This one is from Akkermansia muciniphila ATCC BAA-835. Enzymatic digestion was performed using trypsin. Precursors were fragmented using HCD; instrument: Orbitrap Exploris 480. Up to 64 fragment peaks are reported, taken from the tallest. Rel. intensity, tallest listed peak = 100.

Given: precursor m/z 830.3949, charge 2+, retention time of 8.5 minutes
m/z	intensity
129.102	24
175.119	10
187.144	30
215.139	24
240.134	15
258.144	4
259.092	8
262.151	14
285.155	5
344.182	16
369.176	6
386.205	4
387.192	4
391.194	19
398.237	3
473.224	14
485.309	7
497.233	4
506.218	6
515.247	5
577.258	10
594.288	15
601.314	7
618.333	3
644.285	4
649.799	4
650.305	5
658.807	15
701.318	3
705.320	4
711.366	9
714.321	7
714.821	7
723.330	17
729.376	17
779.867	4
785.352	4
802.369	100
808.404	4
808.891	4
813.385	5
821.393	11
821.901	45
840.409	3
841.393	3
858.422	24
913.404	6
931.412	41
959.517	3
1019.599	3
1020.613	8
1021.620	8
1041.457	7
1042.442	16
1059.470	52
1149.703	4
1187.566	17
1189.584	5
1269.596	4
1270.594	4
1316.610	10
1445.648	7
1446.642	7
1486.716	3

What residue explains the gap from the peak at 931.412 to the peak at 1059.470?
A residue mass of 128.059, that of glutamine (Q), matches the observed gap of 128.058.

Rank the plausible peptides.
TLEEKQEPQADESR
Chance of being right: 99%
Close rivals: none close

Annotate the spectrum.
175.12 [y1], 187.14 [a2], 215.14 [b2], 240.13 [int EK-H2O], 258.14 [int EK], 259.09 [int EE], 262.15 [y2], 344.18 [b3], 386.21 [int EKQ], 391.19 [y3], 473.22 [b4], 506.22 [y4], 515.25 [int EEKQ], 577.26 [y5], 594.29 [y10++], 601.31 [b5], 649.80 [y11-H2O++], 650.31 [y11-H2O++ iso1], 658.81 [y11++], 705.32 [y6], 711.37 [b6-H2O], 714.32 [y12-H2O++], 714.82 [y12-NH3++], 723.33 [y12++], 729.38 [b6], 779.87 [y13++], 802.37 [y7], 821.39 [precursor-H2O++], 840.41 [b7-H2O], 841.39 [b7-NH3], 858.42 [b7], 913.40 [y8-H2O], 931.41 [y8], 1041.46 [y9-H2O], 1042.44 [y9-NH3], 1059.47 [y9], 1187.57 [y10], 1269.60 [b11], 1270.59 [b11 iso1], 1316.61 [y11], 1445.65 [y12], 1446.64 [y12 iso1]

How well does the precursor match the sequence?
The calculated m/z equals 830.3947; accordingly, the error equals +0.3 ppm.

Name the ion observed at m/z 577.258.
Ion: y5. m/z: 577.258. Corresponds to the last 5 residues (ADESR), charge 1+.

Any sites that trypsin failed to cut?
The enzyme failed to cut after K5, giving a count of 1.

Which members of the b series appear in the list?
b2, b3, b4, b5, b6, b7 and b11.